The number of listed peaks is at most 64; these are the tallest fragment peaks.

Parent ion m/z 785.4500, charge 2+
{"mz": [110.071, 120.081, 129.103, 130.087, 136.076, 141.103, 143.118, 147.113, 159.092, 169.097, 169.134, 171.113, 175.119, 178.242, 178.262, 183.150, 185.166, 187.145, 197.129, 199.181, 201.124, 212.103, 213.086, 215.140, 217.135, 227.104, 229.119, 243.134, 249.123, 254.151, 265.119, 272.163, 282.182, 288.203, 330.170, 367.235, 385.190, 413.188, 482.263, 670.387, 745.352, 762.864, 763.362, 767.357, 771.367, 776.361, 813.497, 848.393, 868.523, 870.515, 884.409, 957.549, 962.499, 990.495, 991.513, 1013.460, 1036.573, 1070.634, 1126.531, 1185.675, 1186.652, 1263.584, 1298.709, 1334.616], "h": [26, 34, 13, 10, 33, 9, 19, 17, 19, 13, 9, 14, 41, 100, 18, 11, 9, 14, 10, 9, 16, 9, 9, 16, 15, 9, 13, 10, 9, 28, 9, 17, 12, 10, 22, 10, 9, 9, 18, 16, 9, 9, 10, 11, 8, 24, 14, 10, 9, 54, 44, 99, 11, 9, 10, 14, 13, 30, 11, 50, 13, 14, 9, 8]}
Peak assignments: 957.549 y10, 870.515 y9, 175.119 y1, 1070.634 y11, 254.151 b3-18, 143.118 a2, 482.263 b5-18, 272.163 b3, 813.497 y8, 171.113 b2, 288.203 y2, 367.235 b4-18
Possible sequences: {"GLTIDISGGGAQLVLR": 0.99}
Modifications: none
Calculated mass: 1568.8886 Da
Bonds covered: 8 of 15
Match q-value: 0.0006
Measured neutral mass: 1568.885 Da
Stretches of unproven order: G1-L2, I4-D5, G9-V14

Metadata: Biological source: Moorella thermoacetica ATCC 39073. Peptides were produced with trypsin as the protease. The fragmentation method was HCD, and the measurements were made on Orbitrap Fusion Lumos.